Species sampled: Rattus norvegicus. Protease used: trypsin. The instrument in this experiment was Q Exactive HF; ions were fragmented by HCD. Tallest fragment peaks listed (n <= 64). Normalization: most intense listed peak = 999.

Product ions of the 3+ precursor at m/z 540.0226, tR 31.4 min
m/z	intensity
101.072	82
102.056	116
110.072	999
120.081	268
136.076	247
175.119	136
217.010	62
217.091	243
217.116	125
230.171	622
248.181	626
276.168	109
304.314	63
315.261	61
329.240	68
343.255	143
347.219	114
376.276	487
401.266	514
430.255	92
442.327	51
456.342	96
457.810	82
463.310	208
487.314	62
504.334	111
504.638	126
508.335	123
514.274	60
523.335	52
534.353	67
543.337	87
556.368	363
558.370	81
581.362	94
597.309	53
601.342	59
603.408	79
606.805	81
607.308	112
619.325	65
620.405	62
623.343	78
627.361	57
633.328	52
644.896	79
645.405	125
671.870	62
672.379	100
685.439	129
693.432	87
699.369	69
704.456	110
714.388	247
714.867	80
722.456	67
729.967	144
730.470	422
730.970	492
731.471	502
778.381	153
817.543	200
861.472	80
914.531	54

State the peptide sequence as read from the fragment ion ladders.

The precursor ion at m/z 540.0226 carries charge 3+, so its neutral mass is 1617.046 Da.

y ladder, read from the C-terminal end, beginning with water plus a proton (19.018):
y1 376.276: +357.258 = K(+229.16)
y2 504.334: +128.058 = Q
y3 603.408: +99.074 = V
y4 704.456: +101.048 = T
y5 817.543: +113.087 = L/I
Subtract the last y ion from the whole peptide (MH+): 800.51 = an unassigned stretch

Sequence with mass gaps: {800.51}LTVQK[TMT6plex]. L is written for L/I.

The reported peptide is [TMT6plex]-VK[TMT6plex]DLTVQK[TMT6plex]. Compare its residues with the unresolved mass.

800.51: [TMT6plex]-VK[TMT6plex]D, 800.516 by calculation
Calculated mass 1617.043 Da; observed 1617.046 Da.

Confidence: 99%
Peak identities: 101.072 immonium Q, 230.171 tag ion, 329.240 b1+, 376.276 y1+, 401.266 b3++, 457.810 b4++, 487.314 y2-NH3+, 504.334 y2+, 508.335 b5++, 534.353 prec-NH3+++, 603.408 y3+, 645.405 y7++, 704.456 y4+, 817.543 y5+